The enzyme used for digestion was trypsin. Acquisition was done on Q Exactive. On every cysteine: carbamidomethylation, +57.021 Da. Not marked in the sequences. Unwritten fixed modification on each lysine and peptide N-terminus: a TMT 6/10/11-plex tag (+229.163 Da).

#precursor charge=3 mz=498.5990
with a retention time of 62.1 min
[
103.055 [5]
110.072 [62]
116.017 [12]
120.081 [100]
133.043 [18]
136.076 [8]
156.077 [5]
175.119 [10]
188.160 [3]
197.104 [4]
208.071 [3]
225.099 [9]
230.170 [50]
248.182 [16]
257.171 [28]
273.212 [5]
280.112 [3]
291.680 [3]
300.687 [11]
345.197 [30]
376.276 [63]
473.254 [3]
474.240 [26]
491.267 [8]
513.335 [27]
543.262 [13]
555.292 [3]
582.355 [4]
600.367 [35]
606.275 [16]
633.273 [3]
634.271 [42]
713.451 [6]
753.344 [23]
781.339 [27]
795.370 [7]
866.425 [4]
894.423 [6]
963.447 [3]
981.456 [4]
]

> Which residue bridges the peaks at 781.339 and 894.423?
The spacing of 113.084 matches leucine or isoleucine (L/I), whose residue mass is 113.084.

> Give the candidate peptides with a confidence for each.
M[+15.9949]QM[+15.9949]ELSHK
Reliability: confident
Lower-ranked matches: none in contention

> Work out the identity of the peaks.
m/z 376.276: y1
m/z 110.072: imm. H
m/z 230.170: tag ion
m/z 600.367: y3
m/z 257.171: y2++
m/z 513.335: y2
m/z 781.339: b4
m/z 753.344: a4
m/z 300.687: y3++
m/z 894.423: b5
m/z 713.451: y4
m/z 981.456: b6
m/z 582.355: y3-H2O
m/z 963.447: b6-H2O
m/z 291.680: y3-H2O++

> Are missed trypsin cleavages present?
No, none.

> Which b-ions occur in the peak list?
b4, b5 and b6.